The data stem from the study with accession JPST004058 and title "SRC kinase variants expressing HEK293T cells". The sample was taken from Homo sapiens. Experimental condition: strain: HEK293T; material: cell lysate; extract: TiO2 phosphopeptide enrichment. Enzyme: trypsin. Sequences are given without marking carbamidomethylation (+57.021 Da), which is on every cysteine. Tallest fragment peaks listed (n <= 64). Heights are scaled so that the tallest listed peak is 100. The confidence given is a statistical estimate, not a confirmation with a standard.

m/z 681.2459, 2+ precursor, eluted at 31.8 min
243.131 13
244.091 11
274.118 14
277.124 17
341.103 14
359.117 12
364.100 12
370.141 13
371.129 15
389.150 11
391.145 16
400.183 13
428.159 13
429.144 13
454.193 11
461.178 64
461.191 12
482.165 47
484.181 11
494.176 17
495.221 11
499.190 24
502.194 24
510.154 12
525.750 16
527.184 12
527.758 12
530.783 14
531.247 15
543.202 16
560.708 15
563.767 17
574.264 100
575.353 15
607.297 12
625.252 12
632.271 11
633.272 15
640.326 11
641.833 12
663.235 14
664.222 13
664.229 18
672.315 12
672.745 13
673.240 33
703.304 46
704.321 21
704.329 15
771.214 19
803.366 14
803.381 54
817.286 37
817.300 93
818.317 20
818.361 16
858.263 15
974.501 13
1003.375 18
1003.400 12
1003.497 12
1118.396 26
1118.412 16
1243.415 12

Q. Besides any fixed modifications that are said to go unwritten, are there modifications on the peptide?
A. Yes, modified as follows: phosphorylation on Y5 and phosphorylation on Y8.

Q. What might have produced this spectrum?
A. ENDWY(+79.97)LAY(+79.97)K
Certainty: very high

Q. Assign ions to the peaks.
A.
244.091  b2
341.103  b3-H2O
359.117  b3
428.159  internal-Y(+79.97)LA
461.178  y3
502.194  y6(2+)
527.184  b4-H2O
543.202  internal-WY(+79.97)L
574.264  y4
672.745  p-NH3(2+)
771.214  b5-NH3
817.300  y5
1003.375  y6
1118.396  y7